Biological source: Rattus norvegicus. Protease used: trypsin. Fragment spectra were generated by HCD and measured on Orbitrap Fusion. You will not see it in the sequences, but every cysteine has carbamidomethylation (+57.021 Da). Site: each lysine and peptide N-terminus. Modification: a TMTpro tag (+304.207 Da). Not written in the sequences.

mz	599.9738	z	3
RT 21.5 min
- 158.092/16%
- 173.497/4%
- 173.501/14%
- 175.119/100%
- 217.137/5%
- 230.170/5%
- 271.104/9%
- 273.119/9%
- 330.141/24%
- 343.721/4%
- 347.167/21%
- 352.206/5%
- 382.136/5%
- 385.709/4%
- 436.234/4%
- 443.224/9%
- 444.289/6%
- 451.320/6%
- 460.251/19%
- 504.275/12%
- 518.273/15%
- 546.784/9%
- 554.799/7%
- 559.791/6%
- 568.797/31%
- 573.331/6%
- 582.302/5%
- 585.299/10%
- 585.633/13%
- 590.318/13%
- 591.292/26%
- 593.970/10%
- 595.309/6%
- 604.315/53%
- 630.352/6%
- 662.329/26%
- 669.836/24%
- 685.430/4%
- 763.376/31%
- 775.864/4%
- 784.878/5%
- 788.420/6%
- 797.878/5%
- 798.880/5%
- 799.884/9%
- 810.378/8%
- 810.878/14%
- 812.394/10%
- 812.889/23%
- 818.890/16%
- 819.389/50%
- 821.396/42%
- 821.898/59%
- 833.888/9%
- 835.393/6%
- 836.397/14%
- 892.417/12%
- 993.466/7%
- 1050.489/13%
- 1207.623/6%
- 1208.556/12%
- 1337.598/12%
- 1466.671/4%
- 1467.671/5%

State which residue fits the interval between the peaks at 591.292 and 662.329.
They sit 71.037 apart, and that matches alanine (A) (residue mass 71.037).

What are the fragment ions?
175.119: y1, 347.167: y3, 460.251: y4, 591.292: y5, 662.329: y6, 763.376: y7, 892.417: y8, 993.466: y9, 1050.489: y10, 1208.556: y12, 1337.598: y13, 518.273: b7^2, 568.797: b8^2, 1207.623: b9, 604.315: b9^2, 669.836: b10^2, 812.394: b13^2, 158.092: y1-NH3, 273.119: y2-NH3, 330.141: y3-NH3, 443.224: y4-NH3, 573.331: b2-NH3, 630.352: b3-NH3, 788.420: b5-NH3, 559.791: b8-H2O^2, 595.309: b9-H2O^2, 593.970: precursor-H2O^3

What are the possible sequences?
{"REGTGTETAMIGDR": "99%"}